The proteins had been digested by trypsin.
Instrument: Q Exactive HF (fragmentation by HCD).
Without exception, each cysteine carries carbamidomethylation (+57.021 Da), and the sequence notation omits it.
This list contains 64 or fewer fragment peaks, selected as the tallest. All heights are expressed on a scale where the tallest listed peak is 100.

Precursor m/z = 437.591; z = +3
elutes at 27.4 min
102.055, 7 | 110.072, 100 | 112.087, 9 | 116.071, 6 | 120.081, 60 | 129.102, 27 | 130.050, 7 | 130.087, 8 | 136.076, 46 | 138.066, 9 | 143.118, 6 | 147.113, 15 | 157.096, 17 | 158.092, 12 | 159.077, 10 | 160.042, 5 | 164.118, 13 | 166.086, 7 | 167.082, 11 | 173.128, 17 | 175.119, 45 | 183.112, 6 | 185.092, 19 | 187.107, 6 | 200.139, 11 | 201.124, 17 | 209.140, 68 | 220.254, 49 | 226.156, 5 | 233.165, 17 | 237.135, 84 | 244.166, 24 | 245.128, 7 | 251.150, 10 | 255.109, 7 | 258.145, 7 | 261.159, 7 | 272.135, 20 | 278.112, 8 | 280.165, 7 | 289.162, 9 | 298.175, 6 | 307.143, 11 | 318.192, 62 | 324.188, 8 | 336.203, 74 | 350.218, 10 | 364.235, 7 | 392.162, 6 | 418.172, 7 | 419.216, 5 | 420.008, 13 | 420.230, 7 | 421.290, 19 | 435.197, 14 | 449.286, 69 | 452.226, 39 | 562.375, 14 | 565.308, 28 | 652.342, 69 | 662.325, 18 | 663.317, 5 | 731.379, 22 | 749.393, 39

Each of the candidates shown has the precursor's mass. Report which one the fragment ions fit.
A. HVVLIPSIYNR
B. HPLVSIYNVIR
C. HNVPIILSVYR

Best fit: A
Matched ions (b and y): 10 for A, 1 for B and 1 for C.

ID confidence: very high, 99%
What each peak is: immonium H = 110.072, immonium R-NH3 = 112.087, immonium Y = 136.076, PS-CO internal = 157.096, y1-NH3 = 158.092, PS-H2O internal = 167.082, SI-CO internal = 173.128, y1 = 175.119, SI-H2O internal = 183.112, PS internal = 185.092, SI internal = 201.124, a2 = 209.140, b2 = 237.135, y2-NH3 = 272.135, YN internal = 278.112, IPS-H2O internal = 280.165, y2 = 289.162, IPS internal = 298.175, b3-H2O = 318.192, b3 = 336.203, a4 = 421.290, y3-NH3 = 435.197, b4 = 449.286, y3 = 452.226, b5 = 562.375, y4 = 565.308, y5 = 652.342, y6-H2O = 731.379, y6 = 749.393